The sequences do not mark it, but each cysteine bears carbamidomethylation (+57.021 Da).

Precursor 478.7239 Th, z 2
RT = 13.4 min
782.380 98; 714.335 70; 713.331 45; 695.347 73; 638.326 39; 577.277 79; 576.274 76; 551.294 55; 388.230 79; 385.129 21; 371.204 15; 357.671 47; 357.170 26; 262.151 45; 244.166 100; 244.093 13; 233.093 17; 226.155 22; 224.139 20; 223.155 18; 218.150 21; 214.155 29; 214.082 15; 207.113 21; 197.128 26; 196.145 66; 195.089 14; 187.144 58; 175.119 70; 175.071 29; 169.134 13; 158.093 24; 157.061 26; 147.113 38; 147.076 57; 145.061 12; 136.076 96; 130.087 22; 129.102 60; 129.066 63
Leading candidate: SSSGSYGGVR
Est. probability: 0.99
Modified residues: none
Explained intensity: 39%
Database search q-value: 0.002
From protein: Keratin, type I cytoskeletal 19 (Krt19, P19001)
Taxon: Mus musculus
Neutral mass: 955.433 Da
Peaks accounted for:
Imm-Y: 136.076
a2+: 147.076
b2-H2O+: 157.061
y1-NH3+: 158.093
b2+: 175.071
y1+: 175.119
b3-H2O+: 244.093
y4-NH3+: 371.204
y4+: 388.230
y5+: 551.294
y6+: 638.326
y7+: 695.347
y8+: 782.380

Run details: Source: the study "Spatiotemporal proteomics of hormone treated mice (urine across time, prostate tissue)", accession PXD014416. Sample: Mus musculus. Sample details: material: prostate; treatment: untreated; time: 8 weeks. Digestion of the proteins employed trypsin. Fragmentation: HCD; instrument: Q Exactive.